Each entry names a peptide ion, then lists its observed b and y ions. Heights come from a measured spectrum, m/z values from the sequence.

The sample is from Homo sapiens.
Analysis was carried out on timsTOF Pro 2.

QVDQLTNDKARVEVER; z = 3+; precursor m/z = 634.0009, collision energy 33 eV
343.161; 56% "b(3)"
493.791; 63% "y(8)++"
584.304; 85% "b(5)"
608.326; 58% "y(10)++"
658.849; 57% "y(11)++"
715.392; 100% "y(12)++"
779.421; 50% "y(13)++"
836.934; 55% "y(14)++"

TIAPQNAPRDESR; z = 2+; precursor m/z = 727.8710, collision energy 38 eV
391.194; 67% "y(3)"
759.374; 72% "y(6)"
1064.548; 37% "b(10)"
1169.566; 100% "y(10)"
1193.591; 42% "b(11)"

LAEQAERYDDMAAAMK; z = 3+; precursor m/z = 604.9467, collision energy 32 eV
278.153; 48% "y(2)"
349.190; 63% "y(3)"
420.228; 52% "y(4)"
586.265; 61% "y(10)++"
622.305; 79% "y(6)"
650.787; 85% "y(11)++"
686.305; 96% "y(12)++"
737.332; 21% "y(7)"
750.334; 8% "y(13)++"
814.856; 64% "y(14)++"
850.374; 100% "y(15)++"
1015.422; 49% "y(9)"
1191.528; 29% "b(10)"

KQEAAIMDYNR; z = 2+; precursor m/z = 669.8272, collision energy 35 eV
452.225; 67% "y(3)"
457.241; 89% "b(4)"
528.278; 95% "b(5)"
567.252; 53% "y(4)"
641.362; 75% "b(6)"
698.293; 41% "y(5)"
882.414; 45% "y(7)"
887.429; 72% "b(8)"
953.451; 100% "y(8)"
1050.492; 49% "b(9)"
1082.494; 31% "y(9)"
1210.552; 70% "y(10)"

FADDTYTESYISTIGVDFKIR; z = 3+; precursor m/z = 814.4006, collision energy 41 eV
219.113; 33% "b(2)"
288.203; 30% "y(2)"
334.140; 39% "b(3)"
416.298; 21% "y(3)"
417.745; 43% "y(7)++"
449.167; 25% "b(4)"
474.287; 40% "y(8)++"
524.811; 22% "y(9)++"
550.214; 30% "b(5)"
563.366; 35% "y(4)"
568.327; 100% "y(10)++"
624.869; 45% "y(11)++"
678.393; 68% "y(5)"
706.401; 82% "y(12)++"
713.278; 40% "b(6)"
749.917; 40% "y(13)++"
777.462; 41% "y(6)"
814.325; 64% "b(7)"
814.438; 44% "y(14)++"
834.483; 77% "y(7)"
864.962; 38% "y(15)++"
943.368; 10% "b(8)"
946.494; 31% "y(16)++"
947.567; 35% "y(8)"
997.017; 42% "y(17)++"
1030.400; 22% "b(9)"
1048.615; 32% "y(9)"
1054.531; 51% "y(18)++"
1112.044; 59% "y(19)++"
1135.647; 33% "y(10)"
1147.563; 18% "y(20)++"
1193.463; 5% "b(10)"
1248.731; 38% "y(11)"
1306.547; 22% "b(11)"
1411.794; 24% "y(12)"
1498.826; 22% "y(13)"

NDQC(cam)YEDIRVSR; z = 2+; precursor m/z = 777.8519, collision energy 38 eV
358.136; 58% "b(3)"
517.320; 35% "y(4)"
518.166; 44% "b(4)"
630.405; 64% "y(5)"
681.230; 100% "b(5)"
874.474; 39% "y(7)"
1037.537; 20% "y(8)"
1380.585; 30% "b(11)"

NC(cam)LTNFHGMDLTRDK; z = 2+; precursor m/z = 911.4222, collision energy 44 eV
489.213; 53% "b(4)"
519.289; 74% "y(4)"
603.255; 75% "b(5)"
632.373; 96% "y(5)"
750.324; 100% "b(6)"
878.440; 41% "y(7)"
887.383; 43% "b(7)"
935.461; 83% "y(8)"
944.404; 49% "b(8)"
1072.520; 60% "y(9)"
1190.472; 35% "b(10)"
1219.589; 60% "y(10)"
1333.632; 56% "y(11)"
1434.679; 32% "y(12)"
1547.764; 33% "y(13)"

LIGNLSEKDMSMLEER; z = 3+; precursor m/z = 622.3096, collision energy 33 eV
546.288; 36% "y(4)"
569.765; 45% "y(9)++"
677.329; 87% "y(5)"
677.802; 30% "y(11)++"
734.345; 49% "y(12)++"
764.361; 100% "y(6)"
791.366; 63% "y(13)++"
819.877; 100% "y(14)++"
876.419; 38% "y(15)++"
895.401; 37% "y(7)"
970.520; 24% "b(9)"
1010.428; 48% "y(8)"
1138.523; 58% "y(9)"
1267.566; 19% "y(10)"

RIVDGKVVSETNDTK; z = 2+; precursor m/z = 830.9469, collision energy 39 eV
363.187; 71% "y(3)"
484.288; 81% "b(4)"
578.278; 67% "y(5)"
794.353; 81% "y(7)"
867.541; 100% "b(8)"
893.421; 10% "y(8)"
1083.616; 58% "b(10)"
1177.606; 59% "y(11)"
1184.663; 44% "b(11)"
1413.733; 66% "b(13)"

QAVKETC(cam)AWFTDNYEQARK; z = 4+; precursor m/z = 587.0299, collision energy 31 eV
303.214; 34% "y(2)"
329.182; 66% "b(6)++"
374.251; 32% "y(3)"
454.733; 42% "y(7)++"
502.310; 73% "y(4)"
512.246; 68% "y(8)++"
562.770; 54% "y(9)++"
631.352; 64% "y(5)"
636.304; 100% "y(10)++"
657.357; 13% "b(6)"
719.327; 60% "b(12)++"
729.344; 72% "y(11)++"
764.863; 34% "y(12)++"
776.348; 27% "b(13)++"
794.416; 56% "y(6)"
817.387; 29% "b(7)"
844.878; 92% "y(13)++"
888.424; 34% "b(8)"
895.402; 58% "y(14)++"
908.458; 27% "y(7)"
922.401; 8% "b(15)++"
1023.485; 36% "y(8)"
1124.533; 44% "y(9)"
1271.601; 19% "y(10)"

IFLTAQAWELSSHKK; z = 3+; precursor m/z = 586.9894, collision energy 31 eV
261.160; 54% "b(2)"
275.208; 42% "y(2)"
499.299; 38% "y(4)"
543.291; 41% "y(9)++"
586.331; 33% "y(5)"
607.320; 39% "y(10)++"
642.838; 56% "y(11)++"
693.362; 50% "y(12)++"
699.415; 40% "y(6)"
745.424; 92% "b(7)"
749.904; 100% "y(13)++"
823.438; 38% "y(14)++"
828.457; 48% "y(7)"
931.504; 40% "b(8)"
1014.537; 48% "y(8)"
1085.574; 42% "y(9)"
1213.632; 40% "y(10)"
1284.670; 35% "y(11)"
1385.717; 25% "y(12)"

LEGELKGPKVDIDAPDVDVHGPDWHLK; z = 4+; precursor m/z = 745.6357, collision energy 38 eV
243.134; 81% "b(2)"
429.198; 33% "b(4)"
495.251; 33% "y(8)++"
526.311; 45% "b(10)++"
542.282; 30% "b(5)"
544.785; 100% "y(9)++"
583.335; 13% "y(4)"
583.824; 52% "b(11)++"
670.377; 27% "b(6)"
697.880; 62% "b(13)++"
698.362; 52% "y(5)"
727.398; 25% "b(7)"
733.398; 56% "b(14)++"
757.873; 55% "y(13)++"
781.925; 60% "b(15)++"
793.392; 36% "y(14)++"
795.415; 27% "y(6)"
839.438; 33% "b(16)++"
850.905; 39% "y(15)++"
852.436; 65% "y(7)"
907.447; 65% "y(16)++"
946.486; 55% "b(18)++"
952.546; 17% "b(9)"
964.961; 76% "y(17)++"
989.495; 37% "y(8)"
996.020; 44% "b(19)++"
1014.495; 49% "y(18)++"
1078.542; 32% "y(19)++"
1088.564; 30% "y(9)"
1155.579; 48% "y(21)++"
1166.642; 6% "b(11)"
1203.591; 15% "y(10)"